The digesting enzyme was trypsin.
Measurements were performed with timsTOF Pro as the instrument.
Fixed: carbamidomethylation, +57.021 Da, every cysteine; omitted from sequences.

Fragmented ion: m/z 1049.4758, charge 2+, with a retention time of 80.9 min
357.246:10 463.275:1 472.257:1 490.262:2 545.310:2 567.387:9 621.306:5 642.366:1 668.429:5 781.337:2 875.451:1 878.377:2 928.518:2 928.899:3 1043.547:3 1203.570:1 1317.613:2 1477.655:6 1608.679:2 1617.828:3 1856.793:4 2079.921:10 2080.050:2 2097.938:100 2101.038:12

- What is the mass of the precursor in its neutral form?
  Result 2096.937 Da; calc: (m/z − 1.00728) × 2.

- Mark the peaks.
  m/z 2097.938: precursor
m/z 357.246: y3
m/z 567.387: y5
m/z 1477.655: y12
m/z 668.429: y6
m/z 621.306: b6
m/z 1856.793: y15
m/z 1043.547: y9
m/z 928.899: y15²⁺
m/z 928.518: y8
m/z 878.377: y14²⁺
m/z 781.337: b7
m/z 1317.613: y11
m/z 490.262: b5
m/z 1608.679: y13
m/z 472.257: b5-H2O
m/z 1203.570: y10

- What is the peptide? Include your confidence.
  AGLTFMCNCDMETPIPLK (0.99)

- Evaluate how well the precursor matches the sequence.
  Error in ppm: -1.6 (calculated m/z 1049.4774).

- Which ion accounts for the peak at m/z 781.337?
  m/z 781.337 is labelled b7, which refers to the first 7 residues (AGLTFMC), charge 1+.

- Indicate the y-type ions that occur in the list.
  y3, y5, y6, y8, y9, y10, y11, y12, y13, y14 and y15.

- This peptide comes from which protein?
  Complement C4 (c4, A0A6P6LD37, Carassius auratus), residues 639 to 656.